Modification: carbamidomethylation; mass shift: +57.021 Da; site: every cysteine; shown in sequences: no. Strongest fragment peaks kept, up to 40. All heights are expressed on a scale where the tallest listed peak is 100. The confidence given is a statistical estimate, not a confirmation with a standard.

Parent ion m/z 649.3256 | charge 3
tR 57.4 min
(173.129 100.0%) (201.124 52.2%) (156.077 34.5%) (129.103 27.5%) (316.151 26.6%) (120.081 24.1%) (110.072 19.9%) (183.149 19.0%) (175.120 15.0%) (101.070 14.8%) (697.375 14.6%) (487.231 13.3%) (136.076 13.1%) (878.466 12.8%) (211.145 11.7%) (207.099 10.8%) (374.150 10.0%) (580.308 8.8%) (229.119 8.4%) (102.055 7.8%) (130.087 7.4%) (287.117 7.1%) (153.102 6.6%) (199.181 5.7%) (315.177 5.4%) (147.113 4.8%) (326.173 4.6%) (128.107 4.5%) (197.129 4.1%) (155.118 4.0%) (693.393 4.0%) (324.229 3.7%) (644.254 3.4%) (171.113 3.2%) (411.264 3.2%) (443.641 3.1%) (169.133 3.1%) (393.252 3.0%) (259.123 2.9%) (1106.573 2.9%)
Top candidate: VGEQDDPVEVGQIELYR
Assignment confidence: 0.90
Other candidates: none found
Modifications: none; Chemical formula: C84H132N22O31; Calculated monoisotopic mass: 1944.9429 Da; Error: +6.2 ppm; Bond coverage: 6 of 16; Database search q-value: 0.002; Order not fixed by the main ion series: V1-D6, P7-V8, E9-V10, G11-Q12, E14-Y16
Fragment matches: imm Q 101.070, imm E 102.055, a2 129.103, imm Y 136.076, y1 175.120, y4 580.308, b6 644.254, y5 693.393, y7 878.466, y9 1106.573

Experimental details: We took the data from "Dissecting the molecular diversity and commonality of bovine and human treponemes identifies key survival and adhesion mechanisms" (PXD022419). Conditions of this sample: material: cell pellet. Peptides were generated by digestion with trypsin. Instrument = Q Exactive.